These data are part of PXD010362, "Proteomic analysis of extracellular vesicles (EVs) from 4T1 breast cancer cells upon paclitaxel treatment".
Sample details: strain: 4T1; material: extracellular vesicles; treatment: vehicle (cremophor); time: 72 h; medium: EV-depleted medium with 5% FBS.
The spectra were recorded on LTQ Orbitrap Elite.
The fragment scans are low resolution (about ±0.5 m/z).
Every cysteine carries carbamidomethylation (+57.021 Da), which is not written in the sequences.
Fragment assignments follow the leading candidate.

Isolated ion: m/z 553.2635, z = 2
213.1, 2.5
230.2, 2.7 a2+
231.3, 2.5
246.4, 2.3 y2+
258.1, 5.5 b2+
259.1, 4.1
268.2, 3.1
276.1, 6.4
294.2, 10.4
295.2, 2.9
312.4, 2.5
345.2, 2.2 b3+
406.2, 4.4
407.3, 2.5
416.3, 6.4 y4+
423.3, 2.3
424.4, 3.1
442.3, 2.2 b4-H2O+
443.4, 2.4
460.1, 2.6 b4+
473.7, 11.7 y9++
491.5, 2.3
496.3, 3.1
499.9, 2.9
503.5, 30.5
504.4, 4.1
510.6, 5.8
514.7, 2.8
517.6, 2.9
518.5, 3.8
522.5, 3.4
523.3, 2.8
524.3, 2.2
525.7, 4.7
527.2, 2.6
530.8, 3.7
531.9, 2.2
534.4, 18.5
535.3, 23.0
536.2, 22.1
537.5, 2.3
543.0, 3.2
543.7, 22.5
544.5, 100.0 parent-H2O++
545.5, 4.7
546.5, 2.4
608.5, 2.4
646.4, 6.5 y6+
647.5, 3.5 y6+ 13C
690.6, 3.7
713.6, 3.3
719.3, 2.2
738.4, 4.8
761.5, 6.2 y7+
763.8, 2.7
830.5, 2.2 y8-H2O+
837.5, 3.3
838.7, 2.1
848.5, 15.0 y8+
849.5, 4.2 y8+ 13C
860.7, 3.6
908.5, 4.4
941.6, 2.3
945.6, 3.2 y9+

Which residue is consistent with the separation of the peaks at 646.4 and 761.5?
That is a gap of 115.1, so it matches aspartate (D) (residue mass 115.0).

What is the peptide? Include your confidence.
CPSDTEGLVK - firm, 99%